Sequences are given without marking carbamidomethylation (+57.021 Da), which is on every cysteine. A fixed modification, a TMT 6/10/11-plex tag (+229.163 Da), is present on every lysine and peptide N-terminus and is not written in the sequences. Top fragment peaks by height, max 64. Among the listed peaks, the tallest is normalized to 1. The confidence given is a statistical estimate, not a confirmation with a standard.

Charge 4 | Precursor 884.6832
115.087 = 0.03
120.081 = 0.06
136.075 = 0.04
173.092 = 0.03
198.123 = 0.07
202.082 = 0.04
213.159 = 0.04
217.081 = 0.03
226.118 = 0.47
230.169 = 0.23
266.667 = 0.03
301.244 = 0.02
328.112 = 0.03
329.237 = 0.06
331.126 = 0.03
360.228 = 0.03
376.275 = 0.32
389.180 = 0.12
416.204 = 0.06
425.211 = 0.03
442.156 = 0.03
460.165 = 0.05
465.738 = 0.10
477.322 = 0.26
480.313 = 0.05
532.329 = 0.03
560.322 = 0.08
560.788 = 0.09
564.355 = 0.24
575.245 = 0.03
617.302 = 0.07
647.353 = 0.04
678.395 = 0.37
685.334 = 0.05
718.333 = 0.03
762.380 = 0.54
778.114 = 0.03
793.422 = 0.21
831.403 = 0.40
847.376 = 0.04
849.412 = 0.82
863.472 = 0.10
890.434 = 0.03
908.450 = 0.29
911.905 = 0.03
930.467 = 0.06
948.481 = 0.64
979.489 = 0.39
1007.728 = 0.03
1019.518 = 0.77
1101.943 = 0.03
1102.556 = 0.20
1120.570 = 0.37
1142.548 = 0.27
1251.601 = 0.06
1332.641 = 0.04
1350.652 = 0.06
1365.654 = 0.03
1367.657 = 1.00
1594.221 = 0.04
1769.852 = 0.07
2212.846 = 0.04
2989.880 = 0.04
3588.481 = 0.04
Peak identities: {"y1+ +K": 376.275, "y2+ +T": 477.322, "y3+ +S": 564.355, "y4+ +N": 678.395, "y5+ +D": 793.422, "y6+ +D": 908.450, "y7+ +A": 979.489, "y8+ +Y": 1142.548, "y10+ +PQ": 1367.657, "b1+ +V": 329.237, "b4+ +SGS": 560.322, "b5+ +S": 647.353, "b6+ +D": 762.380, "b7+ +S": 849.412, "b8+ +V": 948.481, "b9+ +A": 1019.518, "b10+ +T": 1120.570, "b11+ +M": 1251.601, "b12+ +N": 1365.654, "y6-H2O+": 890.434, "b7-H2O+": 831.403, "b8-H2O+": 930.467, "b10-H2O+": 1102.556, "a1+": 301.244, "a4+": 532.329, "int. AT": 173.092, "int. PQ-CO": 198.123, "int. NS": 202.082, "int. VL": 213.159, "int. SE": 217.081, "int. PQ": 226.118, "int. NSE": 331.126, "int. FVL": 360.228, "int. PQY": 389.180, "int. NSEE": 460.165, "int. PQYAD": 575.245, "immonium F": 120.081, "immonium Y": 136.075, "intact tag": 230.169}
Match: VSGSSDSVATMNSEEFVLVPQYADDNSTK [0.99]
Elemental formula: C145[13C]8H241N35[15N]2O56S
Theoretical neutral mass: 3534.7078 Da
Precursor mass error: -1.2 ppm
Explained intensity: 88%
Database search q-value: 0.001
Protein match: Rab GTPase-activating protein 1-like (RABGAP1L, Q5R372)
Position in protein: 10-38
Protein's organism: Homo sapiens
Residues the ladder does not order: S2-S4, S13-V19, P20-Q21

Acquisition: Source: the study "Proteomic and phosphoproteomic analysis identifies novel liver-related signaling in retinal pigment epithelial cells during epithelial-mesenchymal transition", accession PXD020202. The sample analysed here came from Homo sapiens. Sample conditions: strain: hiPSC-derived retinal pigment epithelium (from IMR-90 fibroblast iPSCs); material: cells. Protease used: trypsin. Spectrometer: Q Exactive. Multiply charged fragments may be listed at their singly charged m/z, since the data were charge-deconvoluted.